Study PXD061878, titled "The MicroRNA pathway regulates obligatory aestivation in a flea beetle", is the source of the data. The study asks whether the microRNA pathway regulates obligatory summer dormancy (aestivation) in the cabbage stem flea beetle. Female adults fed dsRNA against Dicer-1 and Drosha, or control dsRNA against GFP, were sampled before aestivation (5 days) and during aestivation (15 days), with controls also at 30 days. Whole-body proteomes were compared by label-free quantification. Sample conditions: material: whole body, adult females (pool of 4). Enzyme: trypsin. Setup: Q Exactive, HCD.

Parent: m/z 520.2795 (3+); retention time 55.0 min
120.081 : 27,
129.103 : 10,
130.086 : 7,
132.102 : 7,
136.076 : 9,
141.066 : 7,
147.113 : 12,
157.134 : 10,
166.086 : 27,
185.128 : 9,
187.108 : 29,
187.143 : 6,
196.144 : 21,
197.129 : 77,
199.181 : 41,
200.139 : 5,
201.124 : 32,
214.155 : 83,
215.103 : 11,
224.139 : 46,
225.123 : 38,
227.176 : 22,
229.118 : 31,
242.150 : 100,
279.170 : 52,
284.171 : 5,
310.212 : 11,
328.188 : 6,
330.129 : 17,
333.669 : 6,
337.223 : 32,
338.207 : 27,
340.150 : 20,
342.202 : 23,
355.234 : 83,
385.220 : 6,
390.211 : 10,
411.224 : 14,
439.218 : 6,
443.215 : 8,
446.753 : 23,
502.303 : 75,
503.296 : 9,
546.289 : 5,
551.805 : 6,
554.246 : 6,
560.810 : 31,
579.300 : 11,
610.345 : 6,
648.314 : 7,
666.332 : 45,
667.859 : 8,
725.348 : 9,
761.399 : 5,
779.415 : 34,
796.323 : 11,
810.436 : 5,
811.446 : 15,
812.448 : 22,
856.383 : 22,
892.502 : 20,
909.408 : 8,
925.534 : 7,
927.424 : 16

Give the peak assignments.
m/z 129.103: y1-H2O+
m/z 130.086: y1-NH3+
m/z 147.113: y1+
m/z 197.129: a2+
m/z 225.123: b2+
m/z 284.171: y2+
m/z 328.188: int(LDV)
m/z 330.129: int(DVD)
m/z 333.669: y6++
m/z 340.150: b3+
m/z 342.202: int(DIL)
m/z 385.220: y3+
m/z 390.211: y7++
m/z 411.224: a4+
m/z 439.218: b4+
m/z 443.215: int(LDVD)
m/z 446.753: y8++
m/z 503.296: y9++
m/z 551.805: y10-H2O++
m/z 554.246: b5+
m/z 560.810: y10++
m/z 579.300: y5+
m/z 610.345: y11++
m/z 666.332: y6+
m/z 667.859: y12++
m/z 761.399: y7-H2O+
m/z 779.415: y7+
m/z 892.502: y8+

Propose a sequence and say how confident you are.
1. [Gln->pyro-Glu]-QLDVDILISGHTHK: near certain

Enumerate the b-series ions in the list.
b2, b3, b4 and b5.

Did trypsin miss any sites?
No, none.